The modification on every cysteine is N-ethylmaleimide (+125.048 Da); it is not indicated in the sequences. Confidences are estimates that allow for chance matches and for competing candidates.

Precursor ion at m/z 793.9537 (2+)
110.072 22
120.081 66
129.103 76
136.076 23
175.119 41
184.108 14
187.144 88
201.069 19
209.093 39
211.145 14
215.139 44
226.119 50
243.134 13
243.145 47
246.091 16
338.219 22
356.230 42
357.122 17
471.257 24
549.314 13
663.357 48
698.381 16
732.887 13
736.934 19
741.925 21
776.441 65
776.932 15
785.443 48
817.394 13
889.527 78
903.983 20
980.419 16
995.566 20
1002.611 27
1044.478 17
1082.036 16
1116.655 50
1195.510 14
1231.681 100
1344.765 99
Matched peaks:
immonium F	120.081
y1	175.119
b2-NH3	226.119
b2	243.145
b3-H2O	338.219
b3	356.230
b4	471.257
y4	549.314
y5	663.357
b6	698.381
y12²⁺	736.934
y6	776.441
precursor-NH3²⁺	785.443
y7	889.527
y8	1002.611
y9	1116.655
y10	1231.681
y11	1344.765
Best match: NKLDNLLINNLFR 99%
Modified residues: none; Matched intensity: 61%; Bond coverage: 10 of 12; Observed mass: 1585.893 Da

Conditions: The material is from Drosophila melanogaster. Recorded for this sample: strain: S2R+; material: cells; genotype: control knockdown (lacZ dsRNA). The enzyme used for digestion was trypsin. Fragment spectra were generated by HCD and measured on Q Exactive Plus.